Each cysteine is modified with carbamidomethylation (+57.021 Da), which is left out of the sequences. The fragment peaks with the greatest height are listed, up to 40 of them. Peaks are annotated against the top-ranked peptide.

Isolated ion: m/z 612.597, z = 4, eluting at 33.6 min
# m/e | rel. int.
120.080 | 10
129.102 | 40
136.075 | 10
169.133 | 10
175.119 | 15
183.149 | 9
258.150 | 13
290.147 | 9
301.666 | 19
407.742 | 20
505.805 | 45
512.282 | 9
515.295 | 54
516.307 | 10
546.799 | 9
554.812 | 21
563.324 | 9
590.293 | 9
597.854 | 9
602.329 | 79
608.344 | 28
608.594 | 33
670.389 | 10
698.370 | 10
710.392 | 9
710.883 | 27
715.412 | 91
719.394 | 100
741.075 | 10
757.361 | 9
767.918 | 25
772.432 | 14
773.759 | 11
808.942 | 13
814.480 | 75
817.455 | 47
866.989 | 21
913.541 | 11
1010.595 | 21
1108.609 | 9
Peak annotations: 120.080 = imm F | 175.119 = y1 | 505.805 = b10++ | 608.344 = precursor-NH3++++ | 608.594 = precursor-NH3++++ isotope | 670.389 = b7 | 698.370 = y17+++ | 719.394 = y11++ | 772.432 = b14++ | 773.759 = y19+++ | 1010.595 = b10
Proposed sequence: AGLLMALARLCFLLGRLCSRR
Confidence: 0.90
Could also be: none
Mods: only the fixed ones | Molecular formula: C106H187N35O25S3 | Matched intensity: 30% | Backbone bonds with an ion: 6 of 20 | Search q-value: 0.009

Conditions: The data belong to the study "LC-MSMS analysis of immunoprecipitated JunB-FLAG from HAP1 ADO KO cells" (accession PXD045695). Species of origin: Homo sapiens. Sample details: strain: HAP1; material: cells; genotype: ADO knockout, transfected with JUNB-FLAG plasmid; health: chronic myelogenous leukemia derived cell line; treatment: non-targeting control siRNA; dose: 25 nM siRNA; medium: IMDM; extract: JUNB-FLAG immunoprecipitation (Flag-Trap), Arg-C digest. The spectra come from Orbitrap Eclipse, and fragmentation was by HCD.